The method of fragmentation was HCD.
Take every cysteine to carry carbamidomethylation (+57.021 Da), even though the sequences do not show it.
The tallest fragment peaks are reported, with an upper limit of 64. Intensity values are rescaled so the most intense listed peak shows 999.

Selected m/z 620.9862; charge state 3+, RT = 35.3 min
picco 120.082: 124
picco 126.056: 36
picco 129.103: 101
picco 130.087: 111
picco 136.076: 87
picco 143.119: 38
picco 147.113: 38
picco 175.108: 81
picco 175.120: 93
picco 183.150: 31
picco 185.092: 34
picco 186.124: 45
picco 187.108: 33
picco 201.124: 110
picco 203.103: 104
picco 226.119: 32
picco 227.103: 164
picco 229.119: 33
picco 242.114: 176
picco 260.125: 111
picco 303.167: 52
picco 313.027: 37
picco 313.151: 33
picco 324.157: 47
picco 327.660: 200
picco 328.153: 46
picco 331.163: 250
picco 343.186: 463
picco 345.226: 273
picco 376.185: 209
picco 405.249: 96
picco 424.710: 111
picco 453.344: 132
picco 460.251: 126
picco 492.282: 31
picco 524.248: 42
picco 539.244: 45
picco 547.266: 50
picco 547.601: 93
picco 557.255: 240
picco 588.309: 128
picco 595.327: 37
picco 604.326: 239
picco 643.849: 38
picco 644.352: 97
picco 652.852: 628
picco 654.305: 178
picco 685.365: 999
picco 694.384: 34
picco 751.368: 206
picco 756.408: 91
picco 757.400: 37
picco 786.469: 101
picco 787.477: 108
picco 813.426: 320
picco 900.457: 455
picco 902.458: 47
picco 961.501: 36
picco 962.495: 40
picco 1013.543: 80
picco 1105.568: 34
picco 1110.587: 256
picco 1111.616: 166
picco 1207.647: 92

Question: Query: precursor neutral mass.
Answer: 1859.937 Da. Working: subtract the proton mass 1.00728 from the m/z, then multiply by 3.

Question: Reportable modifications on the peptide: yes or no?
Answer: Modifications to report: none.

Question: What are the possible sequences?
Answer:
* TTGAPEPPPLSGAPQDGIR (confidence 99%)

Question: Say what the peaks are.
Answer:
m/z 175.11: a2
m/z 175.12: y1
m/z 185.09: b2-H2O
m/z 201.12: int(LS)
m/z 203.10: b2
m/z 226.12: int(PQ)
m/z 227.10: int(PE)
m/z 242.11: b3-H2O
m/z 260.13: b3
m/z 303.17: a4
m/z 313.15: b4-H2O
m/z 324.16: int(PEP)
m/z 331.16: b4
m/z 343.19: y6++
m/z 345.23: y3
m/z 405.25: int(PPPL)
m/z 460.25: y4
m/z 492.28: int(PPPLS)
m/z 539.24: b6-H2O
m/z 557.26: b6
m/z 588.31: y5
m/z 595.33: y12-H2O++
m/z 604.33: y12++
m/z 643.85: y13-H2O++
m/z 652.85: y13++
m/z 654.31: b7
m/z 685.37: y6
m/z 751.37: b8
m/z 756.41: y7
m/z 813.43: y8
m/z 900.46: y9
m/z 961.50: b10
m/z 1013.54: y10
m/z 1105.57: b12
m/z 1110.59: y11
m/z 1207.65: y12

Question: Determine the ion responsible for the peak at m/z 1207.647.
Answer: The m/z 1207.647 peak is y12, meaning the last 12 residues (PPLSGAPQDGIR), charge 1+.

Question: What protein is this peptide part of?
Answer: Glycoprotein integral membrane protein 1 (GINM1, Q9NU53), residues 26 to 44.